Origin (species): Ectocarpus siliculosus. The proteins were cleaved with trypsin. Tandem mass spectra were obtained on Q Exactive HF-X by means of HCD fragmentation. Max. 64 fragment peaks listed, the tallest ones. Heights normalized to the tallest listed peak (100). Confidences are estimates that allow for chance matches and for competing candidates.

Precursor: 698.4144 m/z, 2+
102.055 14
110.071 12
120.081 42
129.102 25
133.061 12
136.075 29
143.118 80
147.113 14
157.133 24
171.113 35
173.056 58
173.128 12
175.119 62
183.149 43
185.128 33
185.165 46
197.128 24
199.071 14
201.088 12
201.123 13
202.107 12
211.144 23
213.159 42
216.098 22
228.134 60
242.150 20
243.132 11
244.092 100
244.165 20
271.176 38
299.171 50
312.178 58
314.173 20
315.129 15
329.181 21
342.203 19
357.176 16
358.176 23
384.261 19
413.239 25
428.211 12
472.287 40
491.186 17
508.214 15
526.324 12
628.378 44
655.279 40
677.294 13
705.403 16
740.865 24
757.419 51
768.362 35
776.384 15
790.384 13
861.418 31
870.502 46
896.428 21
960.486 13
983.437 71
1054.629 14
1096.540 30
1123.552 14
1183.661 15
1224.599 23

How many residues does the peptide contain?
The peptide is 13 residues long.

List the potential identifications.
VLEALLEGVPSLR
Conf.: confident, 99%

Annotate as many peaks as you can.
- y_1, 175.119
- y_4, 472.287
- y_6, 628.378
- y_7, 757.419
- y_8, 870.502
- y_10, 1054.629
- y_11, 1183.661
- b_2, 213.159
- b_3, 342.203
- b_4, 413.239
- b_5, 526.324
- y_2-NH3, 271.176
- a_2, 185.165
- int. LEA, 314.173
- Imm-E, 102.055

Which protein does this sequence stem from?
Peptidase M20 dimerisation domain-containing protein (Esi_0358_0007, D7FZ89), residues 77 to 89.